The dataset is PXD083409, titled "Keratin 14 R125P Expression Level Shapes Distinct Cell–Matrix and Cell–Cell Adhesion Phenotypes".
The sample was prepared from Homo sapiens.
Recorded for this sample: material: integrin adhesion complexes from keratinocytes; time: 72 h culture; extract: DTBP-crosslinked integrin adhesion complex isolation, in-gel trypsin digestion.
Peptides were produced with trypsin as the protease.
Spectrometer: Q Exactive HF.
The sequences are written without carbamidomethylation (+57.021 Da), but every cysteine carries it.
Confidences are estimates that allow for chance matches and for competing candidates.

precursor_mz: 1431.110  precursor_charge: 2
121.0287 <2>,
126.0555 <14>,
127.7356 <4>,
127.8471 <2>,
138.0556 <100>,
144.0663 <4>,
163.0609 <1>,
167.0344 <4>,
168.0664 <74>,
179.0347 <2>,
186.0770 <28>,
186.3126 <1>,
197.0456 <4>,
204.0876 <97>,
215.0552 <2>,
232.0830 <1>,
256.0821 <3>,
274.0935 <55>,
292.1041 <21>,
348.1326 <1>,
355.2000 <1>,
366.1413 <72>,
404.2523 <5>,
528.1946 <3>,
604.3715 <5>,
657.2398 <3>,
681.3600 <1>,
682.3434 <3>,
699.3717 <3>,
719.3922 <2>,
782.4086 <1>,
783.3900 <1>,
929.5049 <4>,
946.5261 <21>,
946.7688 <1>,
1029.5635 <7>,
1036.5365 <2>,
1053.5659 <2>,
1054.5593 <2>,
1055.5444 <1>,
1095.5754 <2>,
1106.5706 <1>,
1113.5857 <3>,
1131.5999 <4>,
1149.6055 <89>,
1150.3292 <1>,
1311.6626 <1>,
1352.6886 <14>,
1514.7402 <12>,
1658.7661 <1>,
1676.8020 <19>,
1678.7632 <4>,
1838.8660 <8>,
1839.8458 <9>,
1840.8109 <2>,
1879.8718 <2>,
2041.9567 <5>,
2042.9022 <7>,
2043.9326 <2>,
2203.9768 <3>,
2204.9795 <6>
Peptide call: LN[+1913.6770]DTVGVTK picked at isotope +1
Confidence in the match: 90%
Modifications: an N-glycan of composition HexNAc4Hex5NeuAc1 on N2; Elemental formula: C113H190N16O68; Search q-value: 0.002; Order taken from the database: L1-N2, T4-V5, G6-V7, T8-K9
Annotation:
138.06,HexNAc fragment oxonium
144.07,HexNAc fragment oxonium
168.07,HexNAc-2H2O oxonium
186.08,HexNAc-H2O oxonium
204.09,HexNAc oxonium
274.09,NeuAc-H2O oxonium
292.10,NeuAc oxonium
366.14,HexHexNAc oxonium
404.25,y4
528.19,Hex2HexNAc oxonium
604.37,y6
657.24,HexHexNAcNeuAc oxonium
681.36,b7-H2O
682.34,b7-NH3
699.37,b7
719.39,y7
782.41,b8-H2O
783.39,b8-NH3
946.53,Y0
1149.61,Y1
1352.69,Y2
1514.74,Y3
1676.80,Y4
1838.87,Y5